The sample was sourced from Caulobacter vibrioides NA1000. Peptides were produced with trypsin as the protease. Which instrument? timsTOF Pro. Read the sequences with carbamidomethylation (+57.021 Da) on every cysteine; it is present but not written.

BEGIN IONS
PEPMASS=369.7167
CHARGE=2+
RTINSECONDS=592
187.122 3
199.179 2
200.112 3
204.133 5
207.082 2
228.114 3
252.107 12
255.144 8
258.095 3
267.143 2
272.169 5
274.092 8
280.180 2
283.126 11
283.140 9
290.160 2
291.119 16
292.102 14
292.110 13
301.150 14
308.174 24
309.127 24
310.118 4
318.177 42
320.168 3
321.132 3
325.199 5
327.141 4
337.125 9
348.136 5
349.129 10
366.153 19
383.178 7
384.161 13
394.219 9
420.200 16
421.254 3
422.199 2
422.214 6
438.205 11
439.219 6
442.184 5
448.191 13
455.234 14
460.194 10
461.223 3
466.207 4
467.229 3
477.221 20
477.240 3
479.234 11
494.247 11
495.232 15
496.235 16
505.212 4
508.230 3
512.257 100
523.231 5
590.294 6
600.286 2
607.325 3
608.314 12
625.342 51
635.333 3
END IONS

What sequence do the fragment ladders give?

Converting the precursor at m/z 369.7167 (2+) to neutral mass gives 737.419 Da.

y series | from C-terminus | start H2O + H+ (19.018):
y2 204.133: +185.115 = perhaps G + K (order unknown)
y3 318.177: +114.044 = N
y4 455.234: +137.057 = H
y5 512.257: +57.023 = G
y6 625.342: +113.085 = L/I
From the final y ion to the full peptide (MH+): 113.08 = L/I

Partial sequence: LLGHN(185.115 Da). Any L could be I.

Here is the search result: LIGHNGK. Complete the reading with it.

185.115: GK, 185.116 by calculation
Whole peptide: calculated 737.418 Da, measured 737.419.

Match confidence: high, 99%
Fragment matches: 204.133 = y2 | 318.177 = y3 | 455.234 = y4 | 512.257 = y5 | 625.342 = y6 | 421.254 = b4 | 301.150 = y3-NH3 | 438.205 = y4-NH3 | 495.232 = y5-NH3 | 608.314 = y6-NH3 | 199.179 = a2 | 309.127 = int GHN | 366.153 = int GHNG | 422.214 = int IGHN